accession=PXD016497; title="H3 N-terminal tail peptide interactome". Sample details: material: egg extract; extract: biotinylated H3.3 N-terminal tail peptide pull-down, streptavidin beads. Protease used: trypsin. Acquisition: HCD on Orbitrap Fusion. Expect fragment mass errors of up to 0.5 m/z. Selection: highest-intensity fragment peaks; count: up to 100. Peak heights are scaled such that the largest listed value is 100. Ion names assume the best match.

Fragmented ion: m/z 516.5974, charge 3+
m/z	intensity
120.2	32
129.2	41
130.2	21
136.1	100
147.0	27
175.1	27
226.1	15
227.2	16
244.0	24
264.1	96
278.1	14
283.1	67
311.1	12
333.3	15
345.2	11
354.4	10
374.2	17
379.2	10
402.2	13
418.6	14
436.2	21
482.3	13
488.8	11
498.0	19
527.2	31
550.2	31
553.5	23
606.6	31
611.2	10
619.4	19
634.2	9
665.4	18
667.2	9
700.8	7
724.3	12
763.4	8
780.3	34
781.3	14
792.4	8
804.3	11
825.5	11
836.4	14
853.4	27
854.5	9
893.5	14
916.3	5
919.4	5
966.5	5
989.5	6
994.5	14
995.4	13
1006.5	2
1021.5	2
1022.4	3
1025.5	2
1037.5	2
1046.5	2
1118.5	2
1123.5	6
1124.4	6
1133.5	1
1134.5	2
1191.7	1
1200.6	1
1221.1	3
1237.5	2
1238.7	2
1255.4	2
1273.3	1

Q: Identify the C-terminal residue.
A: Lysine (K).

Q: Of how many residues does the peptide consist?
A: Its length is 12 residues.

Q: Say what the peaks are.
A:
- y1 +K, 147.0
- y3 +NL, 374.2
- y5 +YK, 665.4
- y5^2+, 333.3
- y6 +D, 780.3
- y7 +I, 893.5
- y8 +T, 994.5
- y8^2+, 498.0
- y9 +E, 1123.5
- y10 +N, 1237.5
- y10^2+, 619.4
- y11^2+ +Y, 700.8
- b2 +FY, 311.1
- b8, 1046.5
- y1-18, 129.2
- y6-17, 763.4
- y8-18^2+, 488.8
- y9-18^2+, 553.5
- a2, 283.1
- Imm-F, 120.2
- Imm-Y, 136.1
- y6 isotope, 781.3
- y9 isotope, 1124.4
- y10 isotope, 1238.7

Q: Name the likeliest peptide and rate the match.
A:
1. FYNETIDYKNLK: almost certain, 99%

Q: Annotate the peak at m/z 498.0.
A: The signal at m/z 498.0 is annotated y8^2+: the last 8 residues (TIDYKNLK), charge 2+.